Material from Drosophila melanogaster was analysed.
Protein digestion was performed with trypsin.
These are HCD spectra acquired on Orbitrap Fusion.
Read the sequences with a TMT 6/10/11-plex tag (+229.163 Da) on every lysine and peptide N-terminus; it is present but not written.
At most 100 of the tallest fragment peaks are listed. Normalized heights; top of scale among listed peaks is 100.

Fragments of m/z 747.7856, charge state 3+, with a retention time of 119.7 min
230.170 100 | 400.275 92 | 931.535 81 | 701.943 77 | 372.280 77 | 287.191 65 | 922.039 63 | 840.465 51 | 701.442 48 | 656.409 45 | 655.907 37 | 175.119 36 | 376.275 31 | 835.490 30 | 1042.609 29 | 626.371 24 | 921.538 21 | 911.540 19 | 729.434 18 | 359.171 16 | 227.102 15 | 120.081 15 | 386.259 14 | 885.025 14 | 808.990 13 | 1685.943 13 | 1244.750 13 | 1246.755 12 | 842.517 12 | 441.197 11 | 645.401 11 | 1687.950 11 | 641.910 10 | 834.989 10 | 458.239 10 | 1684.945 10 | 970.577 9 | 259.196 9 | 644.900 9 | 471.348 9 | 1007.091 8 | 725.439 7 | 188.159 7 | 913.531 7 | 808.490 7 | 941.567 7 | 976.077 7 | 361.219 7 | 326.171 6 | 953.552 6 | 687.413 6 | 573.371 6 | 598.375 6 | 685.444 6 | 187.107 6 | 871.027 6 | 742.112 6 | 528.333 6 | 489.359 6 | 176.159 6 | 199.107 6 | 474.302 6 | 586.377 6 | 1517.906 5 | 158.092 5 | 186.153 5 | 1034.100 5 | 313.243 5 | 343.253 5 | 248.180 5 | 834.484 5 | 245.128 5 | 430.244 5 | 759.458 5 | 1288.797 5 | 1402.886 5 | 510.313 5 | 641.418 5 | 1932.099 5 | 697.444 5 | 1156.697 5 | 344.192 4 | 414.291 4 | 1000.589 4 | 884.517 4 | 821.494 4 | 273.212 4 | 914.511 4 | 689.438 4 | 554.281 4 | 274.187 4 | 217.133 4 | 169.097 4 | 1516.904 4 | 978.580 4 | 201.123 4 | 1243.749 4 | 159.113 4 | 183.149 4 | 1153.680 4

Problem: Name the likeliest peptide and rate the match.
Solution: GIPEVDLKPFNVLSVR
Certainty: firm

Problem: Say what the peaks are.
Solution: 230.17 cleaved tag; 400.28 b(2); 931.54 y(8); 701.94 y(10)++ isotope; 372.28 a(2); 287.19 b(1); 840.47 b(6); 701.44 y(10)++; 656.41 b(8)++ isotope; 655.91 b(8)++; 175.12 y(1); 626.37 b(4); 921.54 y(14)++; 911.54 internal PEVDLK; 359.17 internal PFN; 227.10 internal PE; 120.08 F immonium; 808.99 y(12)++ isotope; 441.20 internal PEVD; 645.40 y(9)++ isotope; 834.99 b(11)++; 458.24 internal PFNV; 259.20 a(1); 644.90 y(9)++; 471.35 internal LK; 725.44 b(5); 913.53 y(8)-H2O; 808.49 y(12)++; 361.22 y(3); 326.17 internal PEV; 953.55 b(7); 687.41 y(6); 573.37 y(5); 598.38 a(4); 685.44 internal VDLK; 187.11 internal SV; 742.11 p-NH3+++; 199.11 internal PE-CO; 474.30 y(4); 586.38 internal DLK; 1517.91 y(11) isotope; 158.09 y(1)-NH3; 834.48 y(7); 245.13 internal PF; 1288.80 y(9); 697.44 a(5); 344.19 y(3)-NH3; 884.52 b(12)++; 914.51 y(8)-NH3; 554.28 internal PEVDL; 274.19 y(2); 217.13 internal PF-CO; 169.10 internal SV-H2O; 1516.90 y(11); 201.12 internal LS; 159.11 internal SV-CO

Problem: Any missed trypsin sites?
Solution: Missed cleavages: none.

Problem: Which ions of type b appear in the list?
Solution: b1, b2, b4, b5, b6, b7, b8, b11 and b12.

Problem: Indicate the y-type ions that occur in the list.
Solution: y1, y2, y3, y4, y5, y6, y7, y8, y9, y10, y11, y12 and y14.